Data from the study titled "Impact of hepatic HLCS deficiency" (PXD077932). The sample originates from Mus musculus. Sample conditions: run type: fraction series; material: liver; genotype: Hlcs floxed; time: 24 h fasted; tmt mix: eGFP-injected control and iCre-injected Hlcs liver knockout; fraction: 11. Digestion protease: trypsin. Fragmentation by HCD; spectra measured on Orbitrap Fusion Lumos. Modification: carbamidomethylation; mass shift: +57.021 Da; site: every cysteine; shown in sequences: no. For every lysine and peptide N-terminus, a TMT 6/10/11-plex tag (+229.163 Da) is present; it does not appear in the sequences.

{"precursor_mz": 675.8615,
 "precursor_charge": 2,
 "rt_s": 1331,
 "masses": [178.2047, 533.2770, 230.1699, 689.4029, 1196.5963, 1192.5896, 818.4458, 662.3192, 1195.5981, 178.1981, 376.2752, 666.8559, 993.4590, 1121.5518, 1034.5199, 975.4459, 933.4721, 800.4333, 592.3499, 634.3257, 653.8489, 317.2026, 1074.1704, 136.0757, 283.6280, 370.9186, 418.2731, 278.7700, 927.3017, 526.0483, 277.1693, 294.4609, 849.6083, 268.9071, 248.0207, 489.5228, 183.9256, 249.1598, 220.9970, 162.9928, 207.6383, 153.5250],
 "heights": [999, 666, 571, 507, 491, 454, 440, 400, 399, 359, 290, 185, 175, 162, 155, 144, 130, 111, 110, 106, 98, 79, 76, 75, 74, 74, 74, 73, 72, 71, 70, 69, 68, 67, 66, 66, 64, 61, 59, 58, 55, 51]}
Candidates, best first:
- STDEPSEK | confident, 99%
Modifications: only the fixed ones
Chemical formula: C51[13C]8H97N11[15N]2O22
Calculated mass: 1349.7080 Da
Matched intensity: 47%
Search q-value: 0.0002
Source protein: Fructose-1,6-bisphosphatase 1 (Fbp1, Q9QXD6)
Protein's organism: Mus musculus
Order taken from the database: S6-E7
Assignments: 533.28 b3+, 230.17 tag ion, 689.40 y4+, 818.45 y5+, 662.32 b4+, 376.28 y1+, 666.86 p-H2O++, 1034.52 y7+, 975.45 b7+, 933.47 y6+, 800.43 y5-H2O+, 592.35 y3+, 634.33 a4+, 317.20 b1+